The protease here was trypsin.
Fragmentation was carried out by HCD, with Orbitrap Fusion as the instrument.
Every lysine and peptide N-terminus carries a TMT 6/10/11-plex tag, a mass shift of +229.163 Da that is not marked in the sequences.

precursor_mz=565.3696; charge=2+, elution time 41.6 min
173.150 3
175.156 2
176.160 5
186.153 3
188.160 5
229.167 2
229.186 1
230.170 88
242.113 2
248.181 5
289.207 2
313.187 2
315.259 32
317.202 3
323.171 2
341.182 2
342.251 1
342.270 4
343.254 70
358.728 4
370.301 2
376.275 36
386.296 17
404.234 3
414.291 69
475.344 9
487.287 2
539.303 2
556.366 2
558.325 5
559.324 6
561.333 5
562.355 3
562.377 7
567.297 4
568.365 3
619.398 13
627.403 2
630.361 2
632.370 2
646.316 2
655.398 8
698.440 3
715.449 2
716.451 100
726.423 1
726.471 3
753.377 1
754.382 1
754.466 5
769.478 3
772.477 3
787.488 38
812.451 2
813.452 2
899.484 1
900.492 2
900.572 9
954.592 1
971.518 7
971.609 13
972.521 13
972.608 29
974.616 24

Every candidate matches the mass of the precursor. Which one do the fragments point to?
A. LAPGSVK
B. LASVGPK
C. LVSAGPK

A, that is, LAPGSVK.

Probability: 0.99
What each peak is:
ion	m/z
tag ion	230.170
int. PGS	242.113
a1	315.259
int. PGSV	341.182
b1	343.254
y5 2+	358.728
y1	376.275
a2	386.296
b2	414.291
y2	475.344
prec-H2O 2+	556.366
y3	562.377
b4	568.365
y4	619.398
a5	627.403
b5	655.398
y5-H2O	698.440
y5	716.451
a6	726.471
b6	754.466
y6-H2O	769.478
y6	787.488